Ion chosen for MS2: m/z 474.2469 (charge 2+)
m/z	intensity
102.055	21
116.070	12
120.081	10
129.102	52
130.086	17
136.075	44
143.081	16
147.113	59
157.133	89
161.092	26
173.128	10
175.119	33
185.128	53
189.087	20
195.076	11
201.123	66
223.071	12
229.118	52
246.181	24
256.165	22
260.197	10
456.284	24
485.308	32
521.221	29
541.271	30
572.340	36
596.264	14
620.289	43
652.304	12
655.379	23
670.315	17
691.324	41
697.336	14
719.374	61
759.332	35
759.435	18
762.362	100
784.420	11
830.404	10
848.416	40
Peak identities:
  201.12 a2
  719.37 y6
  147.11 y1
  229.12 b2
  129.10 y1-H2O
  848.42 y7
  572.34 y5
  485.31 y4
  655.38 y6-CH4SO
  102.06 immonium E
  130.09 y1-NH3
  784.42 y7-CH4SO
  830.40 y7-H2O
Top hit: VEM[Oxidation]SPLQK (98%)
Mods: oxidation on M3 | Chemical formula: C40H70N10O14S | Calculated mass: 946.4794 Da | Matched intensity: 38% | Precursor neutral mass: 946.479 Da | Order not shown by the fragments: P5-Q7

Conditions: The sample was obtained from Nicotiana benthamiana. Enzyme: trypsin. Fragments with a clear isotope pattern were recalculated as singly charged ions.